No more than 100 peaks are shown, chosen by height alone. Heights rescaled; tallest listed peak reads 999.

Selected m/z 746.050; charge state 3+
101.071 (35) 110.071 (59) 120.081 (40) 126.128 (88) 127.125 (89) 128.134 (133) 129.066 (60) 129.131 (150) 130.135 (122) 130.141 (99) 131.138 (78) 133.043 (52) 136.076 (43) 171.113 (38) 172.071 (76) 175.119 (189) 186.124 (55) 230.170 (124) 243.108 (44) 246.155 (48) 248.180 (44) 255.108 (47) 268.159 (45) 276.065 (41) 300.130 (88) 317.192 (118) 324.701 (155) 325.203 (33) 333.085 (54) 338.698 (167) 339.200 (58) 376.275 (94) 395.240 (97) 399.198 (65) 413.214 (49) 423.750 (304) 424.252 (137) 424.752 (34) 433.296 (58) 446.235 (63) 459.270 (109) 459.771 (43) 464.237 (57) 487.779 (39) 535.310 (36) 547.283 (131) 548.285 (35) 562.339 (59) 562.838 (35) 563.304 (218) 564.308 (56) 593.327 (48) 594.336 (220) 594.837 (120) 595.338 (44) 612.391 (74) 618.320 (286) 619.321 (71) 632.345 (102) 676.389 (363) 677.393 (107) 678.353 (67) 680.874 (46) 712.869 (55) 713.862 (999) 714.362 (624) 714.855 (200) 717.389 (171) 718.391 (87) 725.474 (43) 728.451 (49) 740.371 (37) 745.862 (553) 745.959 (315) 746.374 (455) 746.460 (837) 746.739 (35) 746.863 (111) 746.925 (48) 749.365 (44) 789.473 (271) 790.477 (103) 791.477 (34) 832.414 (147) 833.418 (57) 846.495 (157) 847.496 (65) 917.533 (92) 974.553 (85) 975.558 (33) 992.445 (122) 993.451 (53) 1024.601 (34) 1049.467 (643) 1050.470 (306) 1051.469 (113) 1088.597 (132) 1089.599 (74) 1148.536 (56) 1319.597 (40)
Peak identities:
| m/z | ion |
|---|---|
| 101.07 | int(GA-28) |
| 126.13 | tag reporter |
| 127.13 | tag reporter |
| 128.13 | tag reporter |
| 129.07 | int(GA) |
| 129.13 | tag reporter |
| 130.14 | tag reporter |
| 130.14 | tag reporter |
| 131.14 | tag reporter |
| 133.04 | immonium C(cam) |
| 171.11 | int(IG) |
| 172.07 | int(GN) |
| 175.12 | y1 |
| 230.17 | whole tag |
| 243.11 | int(AGN) |
| 246.16 | y2 |
| 276.07 | int(C[Carbamidomethyl]D) |
| 300.13 | int(GAGN) |
| 317.19 | y3 |
| 333.09 | int(GC[Carbamidomethyl]D) |
| 446.24 | y4 |
| 464.24 | b2 |
| 535.31 | a3 |
| 547.28 | y5 |
| 548.29 | y5 isotope |
| 563.30 | b3 |
| 564.31 | b3 isotope |
| 612.39 | b4-64 |
| 618.32 | y6 |
| 619.32 | y6 isotope |
| 676.39 | b4 |
| 677.39 | b4 isotope |
| 717.39 | y7 |
| 718.39 | y7 isotope |
| 725.47 | b5-64 |
| 740.37 | prec-17^3 |
| 789.47 | b5 |
| 790.48 | b5 isotope |
| 791.48 | b5 2nd isotope |
| 832.41 | y8 |
| 833.42 | y8 isotope |
| 846.50 | b6 |
| 847.50 | b6 isotope |
| 917.53 | b7 |
| 974.55 | b8 |
| 975.56 | b8 isotope |
| 992.45 | y9 |
| 993.45 | y9 isotope |
| 1024.60 | b9-64 |
| 1049.47 | y10 |
| 1050.47 | y10 isotope |
| 1051.47 | y10 2nd isotope |
| 1088.60 | b9 |
| 1089.60 | b9 isotope |
| 1148.54 | y11 |
| 1319.60 | y13 |
ID: [TMT6plex]-SM[Oxidation]VIIGAGNVGC[Carbamidomethyl]DVATEAAR
Match confidence: 0.99
Mods: a TMT 6/10/11-plex tag on the N-terminus, oxidation on M2 and carbamidomethylation on C12; Formula: C89[13C]4H159N26[15N]O32S2; Backbone bonds with an ion: 18 of 19; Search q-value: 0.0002; Precursor neutral mass: 2235.128 Da; Residues whose order the peaks leave open: S1-M2

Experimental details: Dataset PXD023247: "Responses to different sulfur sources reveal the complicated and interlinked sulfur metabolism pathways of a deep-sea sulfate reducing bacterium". This sample is of Oceanidesulfovibrio marinus origin. The peptides result from digestion with trypsin. Run on Q Exactive Plus, fragmented with HCD.